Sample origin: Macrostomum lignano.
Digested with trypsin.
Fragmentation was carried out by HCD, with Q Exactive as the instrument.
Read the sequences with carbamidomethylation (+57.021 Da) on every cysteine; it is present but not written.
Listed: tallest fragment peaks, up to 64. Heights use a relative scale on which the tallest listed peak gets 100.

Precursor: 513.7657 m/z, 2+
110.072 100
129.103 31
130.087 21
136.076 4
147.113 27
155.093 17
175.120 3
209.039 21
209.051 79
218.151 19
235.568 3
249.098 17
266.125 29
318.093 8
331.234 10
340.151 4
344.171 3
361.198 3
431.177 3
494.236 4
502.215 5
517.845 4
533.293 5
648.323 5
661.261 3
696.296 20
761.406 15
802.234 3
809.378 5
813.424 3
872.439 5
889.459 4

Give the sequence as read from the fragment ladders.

The neutral mass of the precursor (m/z 513.7657, 2+) is 1025.517 Da.

y series, read from the C-terminus, beginning at water plus a proton (19.018):
y1 147.113: +128.095 = K
y2 218.151: +71.038 = A
y3 331.234: +113.083 = L/I
y5 533.293: +202.059 = a gap, perhaps A + M, or D + S
y6 648.323: +115.030 = D
y7 761.406: +113.083 = L/I
y8 889.459: +128.053 = Q
The whole peptide (MH+) lies 137.07 above the last y ion, matching H

b series, N-terminal residue first, counted from a proton (1.007):
b2 266.125: +265.118 = a gap, perhaps H + Q
b4 494.236: +228.111 = a gap, perhaps D + L/I, or E + V, or M + P
b6 696.296: +202.060 = a gap, perhaps A + M, or D + S
b7 809.378: +113.082 = L/I
Between the last b ion and the whole peptide (MH+ - H2O): 199.14 = a gap, perhaps A + K

From these steps alone: HQLD<202.060>LAK. Each L may be isoleucine.

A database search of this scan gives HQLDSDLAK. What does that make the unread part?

202.060 Da is SD, whose residues add up to 202.059.
Whole peptide: calculated 1025.514 Da, measured 1025.517.

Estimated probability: 99%
What each peak is:
110.072: immonium H
129.103: y1-H2O
130.087: y1-NH3
147.113: y1
218.151: y2
249.098: b2-NH3
266.125: b2
318.093: int DSD
331.234: y3
361.198: b3-H2O
431.177: int LDSD
494.236: b4
533.293: y5
648.323: y6
696.296: b6
761.406: y7
809.378: b7
872.439: y8-NH3
889.459: y8